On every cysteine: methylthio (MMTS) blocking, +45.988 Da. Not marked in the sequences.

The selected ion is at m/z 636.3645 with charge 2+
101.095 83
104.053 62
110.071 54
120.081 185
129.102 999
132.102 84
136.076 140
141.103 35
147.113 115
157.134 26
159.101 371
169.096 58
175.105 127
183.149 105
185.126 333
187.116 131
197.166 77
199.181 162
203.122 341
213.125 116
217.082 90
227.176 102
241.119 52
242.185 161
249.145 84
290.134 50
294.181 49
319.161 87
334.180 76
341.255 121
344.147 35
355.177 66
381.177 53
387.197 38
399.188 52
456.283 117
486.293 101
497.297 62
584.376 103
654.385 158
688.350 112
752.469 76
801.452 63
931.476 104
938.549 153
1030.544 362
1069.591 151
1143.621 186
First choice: KLVDKPAWMAL [0.50] / KIVDKPAWMAL [0.50]
I/L variants: identical fragment masses.
Neutral mass: 1270.714 Da
Labelled peaks for the first candidate: 104.053 -> imm(M) | 132.102 -> y(1)+ | 242.185 -> b(2)+ | 334.180 -> y(3)+ | 341.255 -> b(3)+ | 355.177 -> int PAW | 456.283 -> b(4)+ | 584.376 -> b(5)+ | 688.350 -> y(6)+ | 752.469 -> b(7)+ | 931.476 -> y(8)+ | 938.549 -> b(8)+ | 1030.544 -> y(9)+ | 1069.591 -> b(9)+ | 1143.621 -> y(10)+

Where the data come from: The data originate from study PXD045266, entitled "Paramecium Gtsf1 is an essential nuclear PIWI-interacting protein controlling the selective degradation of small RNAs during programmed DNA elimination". The sample analysed here came from Paramecium triaurelia. The sample: strain: 51; material: whole cells; time: about 1.5 h before onset of autogamy; extract: anti-FLAG immunoprecipitation. The proteins had been digested by trypsin. Spectrometer: LTQ Orbitrap Elite.